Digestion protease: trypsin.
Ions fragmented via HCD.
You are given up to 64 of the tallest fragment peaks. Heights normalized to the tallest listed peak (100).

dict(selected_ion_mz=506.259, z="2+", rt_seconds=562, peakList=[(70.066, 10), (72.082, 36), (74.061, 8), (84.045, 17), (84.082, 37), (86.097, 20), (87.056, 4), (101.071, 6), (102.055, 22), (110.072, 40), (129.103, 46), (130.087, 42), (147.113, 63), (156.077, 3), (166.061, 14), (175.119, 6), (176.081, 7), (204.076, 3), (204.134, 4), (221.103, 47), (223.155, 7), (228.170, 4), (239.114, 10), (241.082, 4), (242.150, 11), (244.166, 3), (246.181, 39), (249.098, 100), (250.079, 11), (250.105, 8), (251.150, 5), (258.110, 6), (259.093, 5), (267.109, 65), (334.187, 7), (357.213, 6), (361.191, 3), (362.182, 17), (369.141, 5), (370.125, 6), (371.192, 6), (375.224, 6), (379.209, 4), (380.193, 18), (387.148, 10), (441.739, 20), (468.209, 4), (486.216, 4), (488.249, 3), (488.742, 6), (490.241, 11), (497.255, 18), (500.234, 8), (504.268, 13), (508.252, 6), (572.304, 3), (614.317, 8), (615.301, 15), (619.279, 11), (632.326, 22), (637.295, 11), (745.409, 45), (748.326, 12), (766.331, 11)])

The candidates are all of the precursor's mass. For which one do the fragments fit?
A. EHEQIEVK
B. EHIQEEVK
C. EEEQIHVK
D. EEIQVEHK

Final answer: B, EHIQEEVK. Match counts for b and y ions: 8 for A, 12 for B, 5 for C and 4 for D.

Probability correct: 99%
Assignments: 147.11: y(1), 246.18: y(2), 375.22: y(3), 504.27: y(4), 632.33: y(5), 745.41: y(6), 441.74: y(7)++, 267.11: b(2), 380.19: b(3), 508.25: b(4), 637.30: b(5), 766.33: b(6), 129.10: y(1)-H2O, 130.09: y(1)-NH3, 228.17: y(2)-H2O, 357.21: y(3)-H2O, 614.32: y(5)-H2O, 615.30: y(5)-NH3, 249.10: b(2)-H2O, 362.18: b(3)-H2O, 490.24: b(4)-H2O, 619.28: b(5)-H2O, 748.33: b(6)-H2O, 102.06: a(1), 239.11: a(2), 497.26: prec-H2O++, 223.16: internal-HI-CO, 241.08: internal-EE-H2O, 242.15: internal-IQ, 251.15: internal-HI, 258.11: internal-QE, 259.09: internal-EE, 371.19: internal-IQE, 379.21: internal-HIQ, 500.23: internal-IQEE, 72.08: imm V, 84.05: imm E-H2O, 84.08: imm K-NH3, 86.10: imm L/I, 101.07: imm Q, 110.07: imm H